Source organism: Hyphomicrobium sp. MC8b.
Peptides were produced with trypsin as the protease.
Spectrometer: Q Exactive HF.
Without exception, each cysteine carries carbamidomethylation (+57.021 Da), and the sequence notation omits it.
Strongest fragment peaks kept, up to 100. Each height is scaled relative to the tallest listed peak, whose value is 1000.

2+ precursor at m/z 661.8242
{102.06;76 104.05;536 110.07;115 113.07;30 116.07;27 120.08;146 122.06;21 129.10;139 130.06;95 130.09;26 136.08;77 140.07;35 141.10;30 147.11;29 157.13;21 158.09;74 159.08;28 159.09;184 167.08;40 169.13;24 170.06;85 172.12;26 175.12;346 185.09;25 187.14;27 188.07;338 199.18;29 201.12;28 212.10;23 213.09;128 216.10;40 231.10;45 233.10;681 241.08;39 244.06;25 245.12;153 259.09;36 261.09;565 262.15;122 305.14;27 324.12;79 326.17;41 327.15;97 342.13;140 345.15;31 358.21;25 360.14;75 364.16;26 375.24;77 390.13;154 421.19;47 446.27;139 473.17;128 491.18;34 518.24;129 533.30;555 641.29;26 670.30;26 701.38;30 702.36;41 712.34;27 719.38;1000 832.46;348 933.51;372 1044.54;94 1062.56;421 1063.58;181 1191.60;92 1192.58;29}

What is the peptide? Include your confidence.
MEETLWSSIAR - 0.99

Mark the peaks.
Imm-E (102.06), Imm-M (104.05), y1-NH3 (158.09), Imm-W (159.09), y1 (175.12), internal SI (201.12), internal ET-H2O (213.09), internal ET (231.10), a2 (233.10), internal EE-H2O (241.08), internal EE (259.09), b2 (261.09), internal EET-H2O (342.13), internal EET (360.14), b3 (390.13), y4 (446.27), b4-H2O (473.17), b4 (491.18), y5 (533.30), y6-H2O (701.38), y6-NH3 (702.36), y6 (719.38), y7 (832.46), y8 (933.51), y9-H2O (1044.54), y9 (1062.56), y10 (1191.60)

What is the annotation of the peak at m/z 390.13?
The ion b3 gives the peak at m/z 390.13; it corresponds to the first 3 residues (MEE), charge 1+.

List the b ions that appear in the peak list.
b2, b3 and b4.